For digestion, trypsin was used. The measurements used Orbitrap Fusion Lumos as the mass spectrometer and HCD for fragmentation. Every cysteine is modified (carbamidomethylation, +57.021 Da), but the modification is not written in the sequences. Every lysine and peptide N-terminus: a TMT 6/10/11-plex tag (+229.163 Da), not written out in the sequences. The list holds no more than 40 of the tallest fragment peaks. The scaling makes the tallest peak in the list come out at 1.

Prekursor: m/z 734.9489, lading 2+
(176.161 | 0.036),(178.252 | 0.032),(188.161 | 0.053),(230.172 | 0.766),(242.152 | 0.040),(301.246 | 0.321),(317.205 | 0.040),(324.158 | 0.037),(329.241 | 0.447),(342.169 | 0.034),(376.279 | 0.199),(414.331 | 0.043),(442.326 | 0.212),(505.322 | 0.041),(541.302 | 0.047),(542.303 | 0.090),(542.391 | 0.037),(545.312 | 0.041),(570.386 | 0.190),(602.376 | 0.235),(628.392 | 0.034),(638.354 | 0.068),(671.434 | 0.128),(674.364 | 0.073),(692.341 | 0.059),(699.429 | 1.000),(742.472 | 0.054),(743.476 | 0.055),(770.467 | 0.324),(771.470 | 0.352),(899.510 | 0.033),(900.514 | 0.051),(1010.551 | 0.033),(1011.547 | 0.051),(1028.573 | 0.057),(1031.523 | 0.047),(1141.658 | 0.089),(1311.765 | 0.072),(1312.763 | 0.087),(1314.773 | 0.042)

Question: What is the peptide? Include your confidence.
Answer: VIQEAPPEK
Confidence: 99%

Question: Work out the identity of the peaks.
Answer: 376.279 (y1) | 505.322 (y2) | 602.376 (y3) | 899.510 (y6) | 329.241 (b1) | 442.326 (b2) | 570.386 (b3) | 699.429 (b4) | 770.467 (b5) | 1010.551 (y7-NH3) | 301.246 (a1) | 414.331 (a2) | 542.391 (a3) | 671.434 (a4) | 742.472 (a5) | 242.152 (int. IQ) | 324.158 (int. PPE) | 230.172 (cleaved tag)

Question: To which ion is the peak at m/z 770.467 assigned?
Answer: m/z 770.467 is b5: the first 5 residues (VIQEA), charge 1+.

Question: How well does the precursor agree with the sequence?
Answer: Referenced to the computed m/z of 734.9424, the error is +8.8 ppm.

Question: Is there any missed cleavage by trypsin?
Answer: Zero.

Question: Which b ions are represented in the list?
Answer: b1, b2, b3, b4 and b5.